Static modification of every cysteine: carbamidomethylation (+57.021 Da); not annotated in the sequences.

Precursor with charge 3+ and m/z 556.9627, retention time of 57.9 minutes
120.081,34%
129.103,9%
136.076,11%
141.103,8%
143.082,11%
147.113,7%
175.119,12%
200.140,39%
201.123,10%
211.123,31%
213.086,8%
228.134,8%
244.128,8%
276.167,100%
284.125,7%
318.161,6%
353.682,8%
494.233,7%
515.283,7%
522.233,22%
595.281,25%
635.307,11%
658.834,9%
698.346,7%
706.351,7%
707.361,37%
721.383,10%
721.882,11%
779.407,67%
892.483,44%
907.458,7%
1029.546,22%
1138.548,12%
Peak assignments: y1 +R 175.119 | y2 +T 276.167 | y5 +GFD 595.281 | y7 +AL 779.407 | y8 +L 892.483 | y9 +H 1029.546 | y9²⁺ 515.283 | y12²⁺ +DAT 658.834 | y13²⁺ +P 707.361 | b2 +AA 143.082 | y13-H2O²⁺ 698.346 | internal-PD 213.086 | internal-PDA 284.125 | internal-PDATH 522.233 | imm. F 120.081
Peptide call: AALPDATHLALGFDTR [high]
PTMs: none | Elemental formula: C74H117N21O23 | Theoretical neutral mass: 1667.8631 Da | Error: +1.9 ppm | Share of listed intensity explained: 66% | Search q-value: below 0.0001 | Protein: Saccharopine dehydrogenase NADP binding domain-containing protein (BruAb2_1086, Q576H5) | Taxon: Brucella abortus | Precursor neutral mass: 1667.866 Da | Order not shown by the fragments: D5-T7, A10-L11, G12-D14

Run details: The sample material stems from Brucella abortus. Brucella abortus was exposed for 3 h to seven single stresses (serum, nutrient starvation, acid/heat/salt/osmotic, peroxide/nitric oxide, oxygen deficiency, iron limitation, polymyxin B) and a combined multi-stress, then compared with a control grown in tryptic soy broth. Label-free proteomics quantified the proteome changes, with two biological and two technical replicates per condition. Sample conditions: strain: 104-M; material: cells. Protease for the digest: trypsin. Source instrument: Q Exactive.